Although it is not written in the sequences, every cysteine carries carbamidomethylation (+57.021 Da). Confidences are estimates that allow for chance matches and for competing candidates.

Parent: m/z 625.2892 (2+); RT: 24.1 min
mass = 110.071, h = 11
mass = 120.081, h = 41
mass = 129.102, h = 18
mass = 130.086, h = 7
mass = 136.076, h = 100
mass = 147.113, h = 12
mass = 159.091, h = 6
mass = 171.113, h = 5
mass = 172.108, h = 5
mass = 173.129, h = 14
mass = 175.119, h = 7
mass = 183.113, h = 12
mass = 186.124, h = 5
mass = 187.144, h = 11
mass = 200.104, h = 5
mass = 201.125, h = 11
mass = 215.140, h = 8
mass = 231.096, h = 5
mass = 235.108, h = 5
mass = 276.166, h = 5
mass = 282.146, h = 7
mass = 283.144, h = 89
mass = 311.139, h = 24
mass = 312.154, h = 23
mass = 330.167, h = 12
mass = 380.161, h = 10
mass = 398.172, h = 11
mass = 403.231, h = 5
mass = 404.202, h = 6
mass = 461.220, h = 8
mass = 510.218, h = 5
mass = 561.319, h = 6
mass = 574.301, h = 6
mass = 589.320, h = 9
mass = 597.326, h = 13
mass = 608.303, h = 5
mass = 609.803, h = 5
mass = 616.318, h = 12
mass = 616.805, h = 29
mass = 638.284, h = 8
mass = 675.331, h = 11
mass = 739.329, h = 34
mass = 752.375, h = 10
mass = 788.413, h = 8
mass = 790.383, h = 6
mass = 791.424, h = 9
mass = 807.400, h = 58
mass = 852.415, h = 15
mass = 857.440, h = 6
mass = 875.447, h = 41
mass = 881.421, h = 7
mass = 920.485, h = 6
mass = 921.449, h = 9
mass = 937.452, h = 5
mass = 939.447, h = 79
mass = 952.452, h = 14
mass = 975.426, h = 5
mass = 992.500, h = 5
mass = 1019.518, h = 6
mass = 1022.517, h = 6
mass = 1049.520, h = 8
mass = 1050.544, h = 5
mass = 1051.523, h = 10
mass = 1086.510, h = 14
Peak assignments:
120.081	immonium F
129.102	y1-H2O
130.086	y1-NH3
136.076	immonium Y
147.113	y1
173.129	internal SL-CO
183.113	internal SL-H2O
187.144	internal LT-CO
201.125	internal SL
215.140	internal LT
235.108	internal FS
283.144	a2
311.139	b2
380.161	b3-H2O
398.172	b3
461.220	y8-H2O 2+
510.218	y4
638.284	y5
675.331	y6-CH4SO
739.329	y6
788.413	y7-CH4SO
852.415	y7
875.447	y8-CH4SO
939.447	y8
1022.517	y9-CH4SO
1086.510	y9
Peptide: YFSLTQM(ox)TDK
Conf.: 99%
Also possible: n/a
Elemental formula: C55H84N12O19S | Intensity explained: 62% | Backbone bonds with an ion: 7 of 9 | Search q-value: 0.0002 | Precursor neutral mass: 1248.564 Da

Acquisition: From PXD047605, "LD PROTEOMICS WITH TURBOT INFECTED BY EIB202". The sample comes from Scophthalmus maximus. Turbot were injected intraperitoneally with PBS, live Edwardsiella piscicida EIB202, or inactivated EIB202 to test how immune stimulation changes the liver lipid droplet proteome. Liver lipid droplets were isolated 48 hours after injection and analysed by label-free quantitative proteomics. Sample details: material: liver lipid droplets; time: 48 hours post-injection; treatment: PBS injection (control). Protein cleavage by trypsin. MS2 spectra: HCD, acquired on Q Exactive HF.